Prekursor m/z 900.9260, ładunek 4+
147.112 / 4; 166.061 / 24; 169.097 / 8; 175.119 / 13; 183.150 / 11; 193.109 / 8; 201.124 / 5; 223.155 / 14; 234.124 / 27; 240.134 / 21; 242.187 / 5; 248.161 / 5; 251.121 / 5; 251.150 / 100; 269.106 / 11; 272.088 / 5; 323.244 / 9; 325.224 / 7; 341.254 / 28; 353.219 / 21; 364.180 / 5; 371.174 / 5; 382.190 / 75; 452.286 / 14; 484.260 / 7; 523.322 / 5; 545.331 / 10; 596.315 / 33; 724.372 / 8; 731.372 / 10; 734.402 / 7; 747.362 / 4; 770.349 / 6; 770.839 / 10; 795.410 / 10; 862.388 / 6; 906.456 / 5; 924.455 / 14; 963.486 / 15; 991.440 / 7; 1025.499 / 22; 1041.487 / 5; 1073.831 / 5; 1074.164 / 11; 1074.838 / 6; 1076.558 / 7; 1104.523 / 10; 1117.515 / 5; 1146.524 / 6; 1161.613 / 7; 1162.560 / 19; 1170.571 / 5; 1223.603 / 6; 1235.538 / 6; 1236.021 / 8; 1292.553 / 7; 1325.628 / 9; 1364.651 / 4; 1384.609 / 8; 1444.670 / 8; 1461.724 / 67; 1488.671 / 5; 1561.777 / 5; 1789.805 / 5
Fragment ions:
175.119 → y1
596.315 → y6
724.372 → y7
795.410 → y8
924.455 → y9
1025.499 → y10
1162.560 → y11
1325.628 → y12
1235.538 → y20^2
1384.609 → y23^2
1041.487 → y27^3
1073.831 → y28^3
1117.515 → y29^3
251.150 → b2
382.190 → b3
734.402 → b7
364.180 → b3-H2O
223.155 → a2
169.097 → int. PA
240.134 → int. PAA
269.106 → int. HM
353.219 → int. PAAL
371.174 → int. MPAA
452.286 → int. PAALV
523.322 → int. PAALVA
1074.164 → y28^3 iso1
What it could be:
#1 IHMPAALVANLC[Carbamidomethyl]DDKYNWYYHTEAQPGLD[Dehydrated]GR - 80%
Neutral mass: 3599.675 Da

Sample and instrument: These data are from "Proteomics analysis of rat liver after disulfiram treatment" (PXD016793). Source organism: Rattus norvegicus. Experimental condition: strain: Sprague-Dawley; material: liver; treatment: disulfiram; dose: 100 mg/kg body weight; medium: standard diet; time: 12 weeks. The digesting enzyme was trypsin. The spectra come from Q Exactive, and fragmentation was by HCD.